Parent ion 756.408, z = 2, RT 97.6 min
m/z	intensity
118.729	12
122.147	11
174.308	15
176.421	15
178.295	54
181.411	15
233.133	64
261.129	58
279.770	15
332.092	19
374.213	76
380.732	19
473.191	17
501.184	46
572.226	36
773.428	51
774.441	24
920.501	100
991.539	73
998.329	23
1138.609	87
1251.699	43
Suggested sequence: M[Oxidation]ILFAFGSALAQAR
Confidence: high, 90%
Other possibilities: -
PTMs: oxidation on M1
Elemental formula: C69H110N18O18S
Matched intensity: 63%
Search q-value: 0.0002
Protein: Large ribosomal subunit protein mL37 (MRPL37, Q9BZE1)
Protein positions: 313-326
Precursor neutral mass: 1510.801 Da
Order taken from the database: M1-I2, G7-A11, Q12-R14
Peak assignments: a2+ at 233.133 | b2+ at 261.129 | b3+ at 374.213 | y8+ at 773.428 | y9+ at 920.501 | y10+ at 991.539 | b11+ at 1138.609 | y12+ at 1251.699

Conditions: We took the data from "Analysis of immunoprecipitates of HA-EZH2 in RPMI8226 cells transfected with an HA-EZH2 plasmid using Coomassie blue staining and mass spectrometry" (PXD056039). The biological material was derived from Homo sapiens. Sample details: strain: RPMI8226; material: myeloma cell line immunoprecipitate; genotype: transfected with HA-EZH2 plasmid; treatment: anti-HA immunoprecipitation (bait HA-EZH2); extract: anti-HA immunoprecipitate, SDS-PAGE gel band, trypsin digest. Digestion enzyme: trypsin. Spectra were acquired by HCD fragmentation; the instrument was LTQ Orbitrap.